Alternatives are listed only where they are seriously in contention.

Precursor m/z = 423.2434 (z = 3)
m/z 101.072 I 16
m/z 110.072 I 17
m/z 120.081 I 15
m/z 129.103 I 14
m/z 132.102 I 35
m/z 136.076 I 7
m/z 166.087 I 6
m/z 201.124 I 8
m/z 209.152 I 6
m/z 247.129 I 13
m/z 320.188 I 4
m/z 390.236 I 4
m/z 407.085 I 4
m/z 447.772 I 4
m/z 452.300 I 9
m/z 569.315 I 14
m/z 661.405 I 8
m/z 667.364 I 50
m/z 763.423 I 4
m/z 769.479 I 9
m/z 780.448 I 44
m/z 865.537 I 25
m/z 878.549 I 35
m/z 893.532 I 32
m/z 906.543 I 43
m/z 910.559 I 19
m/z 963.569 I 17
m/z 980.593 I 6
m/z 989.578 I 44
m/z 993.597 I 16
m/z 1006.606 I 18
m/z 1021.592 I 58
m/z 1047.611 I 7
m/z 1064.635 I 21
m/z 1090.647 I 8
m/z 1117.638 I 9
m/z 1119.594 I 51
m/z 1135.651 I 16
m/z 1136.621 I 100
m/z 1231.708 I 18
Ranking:
  RPRQEIIQDL | high, 99%
Molecular formula: C54H94N18O17
Precursor error: +3.1 ppm
Share of listed intensity explained: 53%
Cleavages seen: 5 of 9
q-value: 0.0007
From protein: Protein argonaute-3 (AGO3, Q9H9G7)
Organism: Homo sapiens
Residues the ladder does not order: R1-E5
Ion assignments:
m/z 101.072 I 16 Q immonium
m/z 110.072 I 17 n/a
m/z 120.081 I 15 n/a
m/z 129.103 I 14 n/a
m/z 132.102 I 35 y1
m/z 136.076 I 7 n/a
m/z 166.087 I 6 n/a
m/z 201.124 I 8 n/a
m/z 209.152 I 6 n/a
m/z 247.129 I 13 y2
m/z 320.188 I 4 n/a
m/z 390.236 I 4 n/a
m/z 407.085 I 4 n/a
m/z 447.772 I 4 n/a
m/z 452.300 I 9 n/a
m/z 569.315 I 14 n/a
m/z 661.405 I 8 n/a
m/z 667.364 I 50 b5
m/z 763.423 I 4 b6-NH3
m/z 769.479 I 9 n/a
m/z 780.448 I 44 b6
m/z 865.537 I 25 a7
m/z 878.549 I 35 n/a
m/z 893.532 I 32 b7
m/z 906.543 I 43 n/a
m/z 910.559 I 19 n/a
m/z 963.569 I 17 n/a
m/z 980.593 I 6 n/a
m/z 989.578 I 44 n/a
m/z 993.597 I 16 a8
m/z 1006.606 I 18 n/a
m/z 1021.592 I 58 b8
m/z 1047.611 I 7 n/a
m/z 1064.635 I 21 n/a
m/z 1090.647 I 8 n/a
m/z 1117.638 I 9 n/a
m/z 1119.594 I 51 b9-NH3
m/z 1135.651 I 16 n/a
m/z 1136.621 I 100 b9
m/z 1231.708 I 18 n/a

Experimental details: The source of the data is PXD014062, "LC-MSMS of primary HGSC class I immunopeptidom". Taxon: Homo sapiens. Tumor homogenized in CHAPS lysis buffer; MHC class I peptides immunoprecipitated with W6/32 antibody beads, dried; nano-LC C18 56-min gradient on Q Exactive HF, data-dependent top-20 MS/MS. The peptides under study were measured in the absence of a protease digestion step. Instrument used: Q Exactive HF.